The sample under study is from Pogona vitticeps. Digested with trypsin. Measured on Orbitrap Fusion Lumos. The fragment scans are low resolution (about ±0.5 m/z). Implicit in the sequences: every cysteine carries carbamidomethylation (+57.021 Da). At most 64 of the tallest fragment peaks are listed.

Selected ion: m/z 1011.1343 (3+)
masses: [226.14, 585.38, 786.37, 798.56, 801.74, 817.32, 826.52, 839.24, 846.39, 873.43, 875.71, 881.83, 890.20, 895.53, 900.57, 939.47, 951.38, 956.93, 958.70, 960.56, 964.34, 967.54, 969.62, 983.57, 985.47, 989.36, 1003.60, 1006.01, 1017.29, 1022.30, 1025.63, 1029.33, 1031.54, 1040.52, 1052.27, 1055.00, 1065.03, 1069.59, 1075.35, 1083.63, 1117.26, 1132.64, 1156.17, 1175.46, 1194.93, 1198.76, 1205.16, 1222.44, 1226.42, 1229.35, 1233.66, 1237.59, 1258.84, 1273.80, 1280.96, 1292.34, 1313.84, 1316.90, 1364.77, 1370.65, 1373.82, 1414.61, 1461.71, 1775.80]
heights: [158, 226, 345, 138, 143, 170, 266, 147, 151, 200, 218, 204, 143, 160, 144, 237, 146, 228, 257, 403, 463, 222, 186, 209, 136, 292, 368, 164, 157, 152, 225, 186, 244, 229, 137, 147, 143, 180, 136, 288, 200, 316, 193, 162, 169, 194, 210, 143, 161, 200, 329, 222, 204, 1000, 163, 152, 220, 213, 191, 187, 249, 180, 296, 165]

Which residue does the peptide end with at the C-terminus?
Arginine (R).

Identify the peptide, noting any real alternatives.
GVQNSPSESLKEGPCPMTTASSPGCVPTR [near certain]

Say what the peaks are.
y7: 786.37
y23+++: 817.32
y8: 873.43
y9: 960.56
y19++: 1017.29
y10: 1031.54
y21++: 1117.26
y11: 1132.64
y12: 1233.66
y24++: 1273.80
b25++: 1280.96
b13: 1313.84
y13: 1364.77
y14: 1461.71
y17: 1775.80

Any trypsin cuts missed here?
Uncut after K11; total 1.

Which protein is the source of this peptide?
A-kinase anchor protein 1, mitochondrial (AKAP1, A0ABM5EN62), residues 197 to 225.

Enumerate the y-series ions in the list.
y7, y8, y9, y10, y11, y12, y13, y14, y17, y19, y21, y23 and y24.

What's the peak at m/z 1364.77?
m/z 1364.77 is labelled y13, which refers to the last 13 residues (MTTASSPGCVPTR), charge 1+.